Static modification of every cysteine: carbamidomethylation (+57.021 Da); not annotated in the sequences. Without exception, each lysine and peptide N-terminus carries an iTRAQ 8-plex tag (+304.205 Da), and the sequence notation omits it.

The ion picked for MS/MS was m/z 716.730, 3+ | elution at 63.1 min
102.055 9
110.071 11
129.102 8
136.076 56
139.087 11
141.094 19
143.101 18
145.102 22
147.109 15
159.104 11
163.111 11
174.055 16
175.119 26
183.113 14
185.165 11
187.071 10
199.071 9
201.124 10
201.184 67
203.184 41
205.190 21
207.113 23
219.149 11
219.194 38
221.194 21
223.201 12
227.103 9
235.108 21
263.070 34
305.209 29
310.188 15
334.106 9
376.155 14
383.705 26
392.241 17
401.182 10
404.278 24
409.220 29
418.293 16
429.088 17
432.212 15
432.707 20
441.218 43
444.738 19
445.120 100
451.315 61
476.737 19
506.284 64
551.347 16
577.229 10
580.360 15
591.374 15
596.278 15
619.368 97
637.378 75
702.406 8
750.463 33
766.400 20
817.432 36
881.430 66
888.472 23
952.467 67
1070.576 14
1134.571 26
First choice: SNLM(+15.99)DAISFVLGEK (99%)
PTMs: oxidation on M4
Molecular formula: C81[13C]14H158N22[15N]2O29S
Theoretical neutral mass: 2147.1758 Da
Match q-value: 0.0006
Observed mass: 2147.168 Da
Order not fixed by the main ion series: I7-V10
Labelled peaks: 451.32 = y1 | 580.36 = y2 | 637.38 = y3 | 750.46 = y4 | 392.24 = b1 | 506.28 = b2 | 619.37 = b3 | 766.40 = b4 | 881.43 = b5 | 952.47 = b6 | 310.19 = y3-H2O²⁺ | 702.41 = b4-CH4SO | 817.43 = b5-CH4SO | 888.47 = b6-CH4SO | 1134.57 = b8-H2O | 591.37 = a3 | 334.11 = internal M(+15.99)DA | 376.16 = internal LM(+15.99)D | 102.06 = immonium E | 305.21 = intact tag

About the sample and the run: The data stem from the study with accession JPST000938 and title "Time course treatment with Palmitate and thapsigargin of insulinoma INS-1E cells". The sample comes from Rattus rattus. The sample: material: INS-1E insulinoma cells; strain: INS-1E. Peptides were produced with trypsin as the protease. Spectra were acquired by HCD fragmentation; the instrument was LTQ Orbitrap Velos.